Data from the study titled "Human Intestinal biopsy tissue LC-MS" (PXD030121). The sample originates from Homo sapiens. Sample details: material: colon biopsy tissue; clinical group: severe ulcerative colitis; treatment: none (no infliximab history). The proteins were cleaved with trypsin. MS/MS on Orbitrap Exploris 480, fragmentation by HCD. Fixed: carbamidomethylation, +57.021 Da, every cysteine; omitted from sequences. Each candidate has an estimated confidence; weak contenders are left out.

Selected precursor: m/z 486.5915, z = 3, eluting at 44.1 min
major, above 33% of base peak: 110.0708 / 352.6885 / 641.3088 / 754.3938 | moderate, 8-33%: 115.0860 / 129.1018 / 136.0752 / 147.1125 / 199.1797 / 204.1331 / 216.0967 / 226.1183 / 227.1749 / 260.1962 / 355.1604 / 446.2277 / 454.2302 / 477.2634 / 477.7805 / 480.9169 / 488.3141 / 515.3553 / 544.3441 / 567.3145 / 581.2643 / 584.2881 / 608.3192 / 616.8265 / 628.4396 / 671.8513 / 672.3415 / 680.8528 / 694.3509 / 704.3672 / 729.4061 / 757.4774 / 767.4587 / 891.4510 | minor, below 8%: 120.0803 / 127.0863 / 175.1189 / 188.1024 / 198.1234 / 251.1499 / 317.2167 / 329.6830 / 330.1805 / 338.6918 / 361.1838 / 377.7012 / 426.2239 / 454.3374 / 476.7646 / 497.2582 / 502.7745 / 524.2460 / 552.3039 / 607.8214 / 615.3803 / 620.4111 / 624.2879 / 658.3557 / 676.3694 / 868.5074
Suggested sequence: PQEVLHIGSAHNR, almost certain, 99%
Calculated mass: 1456.7535 Da
Error: -0.6 ppm
Explained intensity: 58%
Bonds covered: 11 of 12
Source protein: PDZ and LIM domain protein 1 (PDLIM1, O00151)
What each peak is:
y6 641.31
Imm-H 110.07
y7 754.39
b6++ 352.69
y12-NH3++ 672.34
b5 567.31
y11++ 616.83
b2 226.12
y8++ 446.23
y12++ 680.85
b6 704.37
y5 584.29
y12-H2O++ 671.85
y8 891.45
internal GSA 216.10
parent-NH3+++ 480.92
b4 454.23
b3 355.16
y11-NH3++ 608.32
a2 198.12
y1 175.12
internal LH 251.15
y3 426.22
y7++ 377.70
y9++ 502.77
y10++ 552.30
y11-H2O++ 607.82
y6-NH3 624.29
y4 497.26